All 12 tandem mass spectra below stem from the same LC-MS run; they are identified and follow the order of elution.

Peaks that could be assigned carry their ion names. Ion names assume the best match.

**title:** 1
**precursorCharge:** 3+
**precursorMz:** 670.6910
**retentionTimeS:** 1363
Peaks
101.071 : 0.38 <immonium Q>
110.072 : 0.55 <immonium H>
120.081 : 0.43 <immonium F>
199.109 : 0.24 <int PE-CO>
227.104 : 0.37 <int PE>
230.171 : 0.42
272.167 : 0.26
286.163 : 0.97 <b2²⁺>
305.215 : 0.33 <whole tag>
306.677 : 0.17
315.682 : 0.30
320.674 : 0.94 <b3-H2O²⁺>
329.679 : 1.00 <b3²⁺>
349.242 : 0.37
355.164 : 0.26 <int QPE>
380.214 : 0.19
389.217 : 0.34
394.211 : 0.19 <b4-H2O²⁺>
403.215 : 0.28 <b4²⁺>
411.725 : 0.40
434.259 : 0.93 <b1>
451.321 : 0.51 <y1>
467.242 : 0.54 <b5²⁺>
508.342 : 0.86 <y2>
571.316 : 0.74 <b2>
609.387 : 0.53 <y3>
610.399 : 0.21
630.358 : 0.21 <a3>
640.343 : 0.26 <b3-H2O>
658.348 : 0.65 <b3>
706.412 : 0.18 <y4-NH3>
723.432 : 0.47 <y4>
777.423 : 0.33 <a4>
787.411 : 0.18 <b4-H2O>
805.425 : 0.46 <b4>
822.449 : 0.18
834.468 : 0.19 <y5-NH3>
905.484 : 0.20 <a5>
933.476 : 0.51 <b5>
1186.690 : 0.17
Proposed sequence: [TMTpro]-EHSFQPEQNTGK[TMTpro]
Est. probability: 99%
Formula: C75[13C]14H138N20[15N]4O28 | Explained intensity: 82%

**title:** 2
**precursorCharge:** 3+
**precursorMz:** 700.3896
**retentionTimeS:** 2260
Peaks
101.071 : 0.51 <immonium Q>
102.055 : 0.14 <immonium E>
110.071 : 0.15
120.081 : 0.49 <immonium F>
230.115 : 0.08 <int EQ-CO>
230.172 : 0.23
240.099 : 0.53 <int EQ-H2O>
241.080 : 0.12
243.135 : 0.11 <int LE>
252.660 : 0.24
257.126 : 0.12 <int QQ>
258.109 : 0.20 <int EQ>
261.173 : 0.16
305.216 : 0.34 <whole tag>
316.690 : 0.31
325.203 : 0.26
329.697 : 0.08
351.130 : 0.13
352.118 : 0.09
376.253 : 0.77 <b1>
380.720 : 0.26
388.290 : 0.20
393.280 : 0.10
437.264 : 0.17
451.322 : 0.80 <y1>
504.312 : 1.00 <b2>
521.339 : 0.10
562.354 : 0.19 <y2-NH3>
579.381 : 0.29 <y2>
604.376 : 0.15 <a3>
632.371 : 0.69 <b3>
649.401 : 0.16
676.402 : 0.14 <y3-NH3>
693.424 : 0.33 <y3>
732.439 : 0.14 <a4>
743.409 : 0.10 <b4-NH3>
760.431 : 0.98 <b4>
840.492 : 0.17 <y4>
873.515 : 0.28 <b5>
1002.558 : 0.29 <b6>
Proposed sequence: [TMTpro]-AQQQLEQEFNQK[TMTpro]
Est. probability: 99%
Formula: C79[13C]14H149N21[15N]4O29 | Explained intensity: 76%

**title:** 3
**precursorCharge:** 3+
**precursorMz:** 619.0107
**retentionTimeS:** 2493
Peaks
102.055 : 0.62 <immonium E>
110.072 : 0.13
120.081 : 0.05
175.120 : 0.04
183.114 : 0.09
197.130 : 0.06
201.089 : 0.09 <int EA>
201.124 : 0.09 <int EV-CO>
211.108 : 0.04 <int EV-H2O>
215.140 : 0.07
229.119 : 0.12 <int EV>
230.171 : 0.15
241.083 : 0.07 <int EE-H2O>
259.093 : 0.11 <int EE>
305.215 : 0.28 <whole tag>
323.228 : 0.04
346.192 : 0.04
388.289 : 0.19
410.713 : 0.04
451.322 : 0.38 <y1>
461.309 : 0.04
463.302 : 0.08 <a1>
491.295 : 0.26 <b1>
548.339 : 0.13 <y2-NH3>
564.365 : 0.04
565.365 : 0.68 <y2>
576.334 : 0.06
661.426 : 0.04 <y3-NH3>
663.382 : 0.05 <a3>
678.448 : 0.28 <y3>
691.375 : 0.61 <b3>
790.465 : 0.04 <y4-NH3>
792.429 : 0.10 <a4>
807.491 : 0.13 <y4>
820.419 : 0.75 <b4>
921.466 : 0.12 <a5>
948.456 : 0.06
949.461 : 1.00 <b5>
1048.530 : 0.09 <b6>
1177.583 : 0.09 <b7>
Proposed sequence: [TMTpro]-WEAEEVELNK[TMTpro]
Est. probability: 99%
Formula: C71[13C]14H133N15[15N]4O26 | Explained intensity: 85%

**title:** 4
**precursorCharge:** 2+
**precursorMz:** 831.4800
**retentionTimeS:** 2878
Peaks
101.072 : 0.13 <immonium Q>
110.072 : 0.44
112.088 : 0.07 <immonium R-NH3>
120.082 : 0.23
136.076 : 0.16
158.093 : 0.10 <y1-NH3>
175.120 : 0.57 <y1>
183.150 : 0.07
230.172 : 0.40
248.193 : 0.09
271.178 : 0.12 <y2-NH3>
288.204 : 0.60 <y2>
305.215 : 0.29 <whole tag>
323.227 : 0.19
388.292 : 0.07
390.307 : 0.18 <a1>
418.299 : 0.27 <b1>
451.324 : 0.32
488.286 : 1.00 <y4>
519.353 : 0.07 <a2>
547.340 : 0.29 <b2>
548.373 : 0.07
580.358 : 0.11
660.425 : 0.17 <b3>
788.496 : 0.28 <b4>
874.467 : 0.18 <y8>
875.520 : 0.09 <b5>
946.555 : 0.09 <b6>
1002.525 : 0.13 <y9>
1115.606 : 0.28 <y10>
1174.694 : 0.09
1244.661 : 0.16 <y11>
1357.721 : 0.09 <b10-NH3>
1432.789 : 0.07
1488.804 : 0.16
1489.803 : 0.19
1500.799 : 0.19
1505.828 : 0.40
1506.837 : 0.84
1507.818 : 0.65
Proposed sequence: [TMTpro]-LELQSALDAEIR
Est. probability: 99%
Formula: C66[13C]7H125N17[15N]2O24 | Explained intensity: 52%

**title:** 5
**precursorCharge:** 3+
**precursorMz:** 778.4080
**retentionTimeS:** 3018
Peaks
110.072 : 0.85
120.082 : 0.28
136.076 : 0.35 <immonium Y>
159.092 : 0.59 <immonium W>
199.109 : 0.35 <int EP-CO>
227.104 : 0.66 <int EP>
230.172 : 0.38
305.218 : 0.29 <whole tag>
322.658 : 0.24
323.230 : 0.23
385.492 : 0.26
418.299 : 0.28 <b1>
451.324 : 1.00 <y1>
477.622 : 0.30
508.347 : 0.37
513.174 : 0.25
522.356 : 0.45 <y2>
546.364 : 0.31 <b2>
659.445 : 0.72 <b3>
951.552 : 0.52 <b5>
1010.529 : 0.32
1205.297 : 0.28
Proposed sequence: [TMTpro]-LQLYEPEWSDDMAK[TMTpro]
Est. probability: 90%
Formula: C93[13C]14H163N19[15N]4O32S | Explained intensity: 59%

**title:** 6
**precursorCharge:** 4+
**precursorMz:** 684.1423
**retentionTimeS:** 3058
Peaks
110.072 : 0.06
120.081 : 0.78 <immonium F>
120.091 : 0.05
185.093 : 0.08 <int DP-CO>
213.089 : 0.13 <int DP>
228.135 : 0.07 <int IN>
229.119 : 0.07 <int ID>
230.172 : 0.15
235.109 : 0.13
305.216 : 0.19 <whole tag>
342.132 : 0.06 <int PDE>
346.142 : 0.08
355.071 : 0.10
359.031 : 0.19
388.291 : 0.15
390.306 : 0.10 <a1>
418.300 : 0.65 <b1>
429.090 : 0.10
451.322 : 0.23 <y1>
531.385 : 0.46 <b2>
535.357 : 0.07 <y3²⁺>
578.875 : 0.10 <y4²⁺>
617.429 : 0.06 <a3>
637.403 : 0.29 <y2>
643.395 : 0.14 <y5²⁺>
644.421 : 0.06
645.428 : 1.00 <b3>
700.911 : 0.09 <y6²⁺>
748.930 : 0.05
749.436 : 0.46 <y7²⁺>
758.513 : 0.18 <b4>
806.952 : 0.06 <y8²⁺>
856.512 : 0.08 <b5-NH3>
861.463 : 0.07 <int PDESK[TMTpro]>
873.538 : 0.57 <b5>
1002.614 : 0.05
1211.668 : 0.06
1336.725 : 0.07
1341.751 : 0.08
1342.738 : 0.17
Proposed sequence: [TMTpro]-LINIDFTDPDESK[TMTpro]WK[TMTpro]
Est. probability: 99%
Formula: C107[13C]21H200N22[15N]6O36 | Explained intensity: 79%

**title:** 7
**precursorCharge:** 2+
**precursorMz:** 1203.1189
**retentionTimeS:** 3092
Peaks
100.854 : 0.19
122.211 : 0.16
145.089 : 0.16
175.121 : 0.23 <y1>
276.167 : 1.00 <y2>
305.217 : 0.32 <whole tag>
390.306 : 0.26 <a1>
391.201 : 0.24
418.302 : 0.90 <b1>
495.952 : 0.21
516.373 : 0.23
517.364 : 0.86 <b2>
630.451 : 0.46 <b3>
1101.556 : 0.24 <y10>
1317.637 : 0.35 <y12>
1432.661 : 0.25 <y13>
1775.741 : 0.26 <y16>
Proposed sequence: [TMTpro]-LVLPMDDSEPALNSLDDTR
Est. probability: 90%
Formula: C96[13C]7H170N24[15N]2O37S | Explained intensity: 81%

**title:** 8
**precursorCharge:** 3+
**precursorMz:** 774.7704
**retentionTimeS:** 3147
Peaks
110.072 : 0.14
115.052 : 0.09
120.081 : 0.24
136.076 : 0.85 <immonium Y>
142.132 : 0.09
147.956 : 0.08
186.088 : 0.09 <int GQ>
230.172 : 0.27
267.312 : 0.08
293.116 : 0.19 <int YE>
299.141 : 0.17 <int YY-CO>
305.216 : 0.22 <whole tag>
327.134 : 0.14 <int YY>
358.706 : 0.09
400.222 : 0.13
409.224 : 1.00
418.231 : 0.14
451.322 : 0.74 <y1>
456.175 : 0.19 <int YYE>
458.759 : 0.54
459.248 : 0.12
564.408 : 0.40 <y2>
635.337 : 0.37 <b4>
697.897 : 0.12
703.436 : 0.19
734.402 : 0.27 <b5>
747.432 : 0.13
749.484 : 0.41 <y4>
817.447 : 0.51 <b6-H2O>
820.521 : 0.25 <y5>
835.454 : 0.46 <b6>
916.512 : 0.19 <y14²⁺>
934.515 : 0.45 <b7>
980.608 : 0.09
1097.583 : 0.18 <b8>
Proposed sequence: [TMTpro]-DAGSVTVYYEIAGQLK[TMTpro]
Est. probability: 99%
Formula: C93[13C]14H170N20[15N]4O32 | Explained intensity: 63%

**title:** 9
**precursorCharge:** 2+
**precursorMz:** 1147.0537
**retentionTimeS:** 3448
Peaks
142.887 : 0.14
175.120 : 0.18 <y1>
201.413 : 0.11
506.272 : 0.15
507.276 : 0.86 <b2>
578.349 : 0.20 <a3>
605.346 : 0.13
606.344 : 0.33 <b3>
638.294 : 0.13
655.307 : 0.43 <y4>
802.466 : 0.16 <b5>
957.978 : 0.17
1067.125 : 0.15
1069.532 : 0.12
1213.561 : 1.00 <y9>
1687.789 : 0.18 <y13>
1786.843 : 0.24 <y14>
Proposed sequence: [TMTpro]-SDVPVYDGSWVEWYMR
Est. probability: 90%
Formula: C100[13C]7H150N22[15N]2O30S | Explained intensity: 77%

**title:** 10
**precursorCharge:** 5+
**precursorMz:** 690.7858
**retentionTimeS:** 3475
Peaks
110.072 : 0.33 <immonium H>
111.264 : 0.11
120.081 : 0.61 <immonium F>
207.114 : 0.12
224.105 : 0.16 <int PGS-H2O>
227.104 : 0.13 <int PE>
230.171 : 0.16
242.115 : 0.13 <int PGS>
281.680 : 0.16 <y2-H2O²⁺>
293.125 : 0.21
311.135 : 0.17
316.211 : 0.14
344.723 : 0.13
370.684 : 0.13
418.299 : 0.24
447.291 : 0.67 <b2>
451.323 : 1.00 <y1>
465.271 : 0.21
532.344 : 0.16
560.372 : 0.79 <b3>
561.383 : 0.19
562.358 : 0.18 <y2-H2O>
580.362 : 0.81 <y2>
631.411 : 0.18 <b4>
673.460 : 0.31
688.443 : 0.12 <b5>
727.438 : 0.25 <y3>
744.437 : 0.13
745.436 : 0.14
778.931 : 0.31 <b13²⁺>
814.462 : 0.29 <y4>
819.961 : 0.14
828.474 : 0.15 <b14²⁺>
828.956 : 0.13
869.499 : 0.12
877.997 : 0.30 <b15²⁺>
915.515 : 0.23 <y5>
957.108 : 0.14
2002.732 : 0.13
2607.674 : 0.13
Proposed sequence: [TMTpro]-AALAGGTTMIIDHVVPEPGSSLLTSFEK[TMTpro]
Est. probability: 90%
Formula: C142[13C]14H255N33[15N]4O47S | Explained intensity: 67%

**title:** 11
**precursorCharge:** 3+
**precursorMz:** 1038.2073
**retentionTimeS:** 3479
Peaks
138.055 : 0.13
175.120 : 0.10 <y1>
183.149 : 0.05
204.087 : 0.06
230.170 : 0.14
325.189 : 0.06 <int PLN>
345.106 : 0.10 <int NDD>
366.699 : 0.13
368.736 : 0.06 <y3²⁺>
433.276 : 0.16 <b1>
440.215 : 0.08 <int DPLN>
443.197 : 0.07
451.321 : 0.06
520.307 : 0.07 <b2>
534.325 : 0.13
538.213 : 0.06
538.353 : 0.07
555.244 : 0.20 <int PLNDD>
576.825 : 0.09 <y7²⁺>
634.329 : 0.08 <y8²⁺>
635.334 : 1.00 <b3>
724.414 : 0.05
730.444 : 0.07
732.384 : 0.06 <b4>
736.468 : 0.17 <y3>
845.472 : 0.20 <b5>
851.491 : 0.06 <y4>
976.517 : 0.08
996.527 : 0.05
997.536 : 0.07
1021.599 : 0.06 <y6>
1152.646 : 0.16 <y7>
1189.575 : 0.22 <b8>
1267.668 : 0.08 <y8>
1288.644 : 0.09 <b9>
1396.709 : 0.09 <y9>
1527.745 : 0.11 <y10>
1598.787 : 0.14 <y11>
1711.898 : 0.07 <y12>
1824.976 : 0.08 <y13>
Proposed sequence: [TMTpro]-QSDPLNDDVLLAMEDMGLDK[TMTpro]ER
Est. probability: 99%
Formula: C119[13C]14H220N30[15N]4O46S2 | Explained intensity: 75%

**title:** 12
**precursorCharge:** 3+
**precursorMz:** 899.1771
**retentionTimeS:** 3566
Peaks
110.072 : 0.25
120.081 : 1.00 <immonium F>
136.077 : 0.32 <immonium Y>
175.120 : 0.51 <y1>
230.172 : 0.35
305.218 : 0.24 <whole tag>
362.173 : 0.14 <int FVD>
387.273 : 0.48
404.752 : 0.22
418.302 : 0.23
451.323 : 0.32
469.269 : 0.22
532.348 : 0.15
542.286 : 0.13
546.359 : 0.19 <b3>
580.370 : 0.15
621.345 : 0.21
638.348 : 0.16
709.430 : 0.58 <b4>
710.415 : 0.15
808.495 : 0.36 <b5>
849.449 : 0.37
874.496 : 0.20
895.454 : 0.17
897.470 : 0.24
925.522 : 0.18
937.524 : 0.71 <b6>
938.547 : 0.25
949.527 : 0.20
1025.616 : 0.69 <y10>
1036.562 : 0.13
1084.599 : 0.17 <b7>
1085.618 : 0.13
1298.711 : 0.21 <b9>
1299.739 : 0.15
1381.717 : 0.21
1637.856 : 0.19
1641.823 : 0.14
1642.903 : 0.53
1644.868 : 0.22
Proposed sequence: [TMTpro]-GIAYVEFVDVSSVPLAIGLTGQR
Est. probability: 90%
Formula: C117[13C]7H200N28[15N]2O36 | Explained intensity: 45%
Looks chimeric with: [TMTpro]-INVNEIFYDLVR (2+), giving 387.273 y3, 532.348 b2, 874.496 b5, 925.522 y7, 1381.717 y11

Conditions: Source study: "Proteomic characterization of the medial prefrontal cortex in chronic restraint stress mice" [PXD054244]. The sample derives from Mus musculus. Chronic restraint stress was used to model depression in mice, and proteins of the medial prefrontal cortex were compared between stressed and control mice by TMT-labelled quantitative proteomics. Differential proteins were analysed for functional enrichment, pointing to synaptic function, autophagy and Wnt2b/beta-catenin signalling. Conditions of this sample: material: medial prefrontal cortex. Cleavage enzyme: trypsin. Which instrument? Orbitrap Fusion Lumos.